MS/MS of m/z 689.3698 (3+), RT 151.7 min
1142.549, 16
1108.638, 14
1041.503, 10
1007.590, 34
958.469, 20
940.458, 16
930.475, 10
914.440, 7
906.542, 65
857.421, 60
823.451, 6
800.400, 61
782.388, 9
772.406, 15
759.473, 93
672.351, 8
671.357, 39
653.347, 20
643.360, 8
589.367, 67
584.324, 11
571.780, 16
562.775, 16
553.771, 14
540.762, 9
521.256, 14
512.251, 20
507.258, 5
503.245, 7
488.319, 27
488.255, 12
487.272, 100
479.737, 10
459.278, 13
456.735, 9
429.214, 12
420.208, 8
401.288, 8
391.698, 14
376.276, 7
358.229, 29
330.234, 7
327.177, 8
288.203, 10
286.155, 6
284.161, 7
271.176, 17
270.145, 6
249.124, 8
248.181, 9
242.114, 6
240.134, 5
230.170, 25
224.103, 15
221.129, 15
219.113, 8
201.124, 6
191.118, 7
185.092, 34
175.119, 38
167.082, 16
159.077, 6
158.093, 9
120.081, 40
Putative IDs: {"(+229.16)-QEPSQ(+0.98)GTTTFAVTSILR": "near certain, 99%"}
Mods: a TMT 6/10/11-plex tag on the N-terminus and deamidation on Q5 | Chemical formula: C87[13C]4H149N22[15N]O31 | Theoretical neutral mass: 2065.0894 Da | Mass error: -0.9 ppm | Species: Homo sapiens
Assignments: 120.08 Imm-F, 158.09 y1-NH3, 159.08 internal-GT, 167.08 internal-PS-H2O, 175.12 y1, 185.09 internal-PS, 191.12 internal-FA-CO, 201.12 internal-VT, 219.11 internal-FA, 221.13 internal-TF-CO, 230.17 intact tag, 249.12 internal-TF, 271.18 y2-NH3, 288.20 y2, 330.23 a1, 358.23 b1, 401.29 y3, 459.28 a2, 487.27 b2, 488.32 y4, 584.32 b3, 589.37 y5, 643.36 a4, 653.35 b4-H2O, 671.36 b4, 759.47 y7, 772.41 a5, 782.39 b5-H2O, 800.40 b5, 857.42 b6, 906.54 y8, 930.48 a7, 940.46 b7-H2O, 958.47 b7, 1007.59 y9, 1041.50 b8-H2O, 1108.64 y10, 1142.55 b9-H2O

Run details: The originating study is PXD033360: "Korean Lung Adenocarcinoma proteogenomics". The biological material was derived from Homo sapiens. Sample details: material: lung tissue; clinical group: never-smoker lung adenocarcinoma without EGFR or ALK alteration; extract: tryptic peptides, high-pH reversed-phase fraction, global proteome; fraction: 10. The digesting enzyme was trypsin. Measured on Q Exactive (HCD).